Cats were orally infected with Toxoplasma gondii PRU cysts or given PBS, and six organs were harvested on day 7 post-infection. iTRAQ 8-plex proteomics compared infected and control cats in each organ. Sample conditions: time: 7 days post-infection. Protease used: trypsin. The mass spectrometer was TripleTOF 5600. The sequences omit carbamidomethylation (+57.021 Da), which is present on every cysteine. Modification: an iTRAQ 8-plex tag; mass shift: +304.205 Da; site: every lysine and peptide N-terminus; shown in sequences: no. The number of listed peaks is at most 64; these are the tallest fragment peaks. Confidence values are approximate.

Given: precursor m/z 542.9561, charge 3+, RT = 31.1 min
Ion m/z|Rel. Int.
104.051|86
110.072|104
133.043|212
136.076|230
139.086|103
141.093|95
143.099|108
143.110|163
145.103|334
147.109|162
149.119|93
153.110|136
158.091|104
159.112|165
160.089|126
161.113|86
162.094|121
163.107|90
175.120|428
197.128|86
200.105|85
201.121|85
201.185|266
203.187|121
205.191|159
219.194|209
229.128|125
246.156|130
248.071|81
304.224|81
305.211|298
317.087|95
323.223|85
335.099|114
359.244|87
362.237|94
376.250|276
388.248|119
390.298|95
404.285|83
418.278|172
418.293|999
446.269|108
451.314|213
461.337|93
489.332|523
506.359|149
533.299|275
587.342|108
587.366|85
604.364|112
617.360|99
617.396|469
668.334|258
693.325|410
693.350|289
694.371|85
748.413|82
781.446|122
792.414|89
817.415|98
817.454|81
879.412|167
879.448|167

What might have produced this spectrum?
LAQMSVCSSLAR (0.99)

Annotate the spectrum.
104.051 → imm(M)
133.043 → imm(C(cam))
158.091 → y1-NH3
175.120 → y1
229.128 → y2-NH3
246.156 → y2
305.211 → cleaved tag
335.099 → int CSS
359.244 → y3
390.298 → a1
418.293 → b1
446.269 → y4
461.337 → a2
489.332 → b2
533.299 → y5
617.396 → b3
693.325 → y6
792.414 → y7
817.454 → b5-H2O
879.448 → y8

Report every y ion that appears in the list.
y1, y2, y3, y4, y5, y6, y7 and y8.

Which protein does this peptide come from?
3'(2'),5'-bisphosphate nucleotidase 1 (BPNT1, M3XEI7), residues 53 to 64.

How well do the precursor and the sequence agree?
-4.4 ppm, based on a calculated m/z of 542.9585.

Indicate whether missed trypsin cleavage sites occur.
It has none.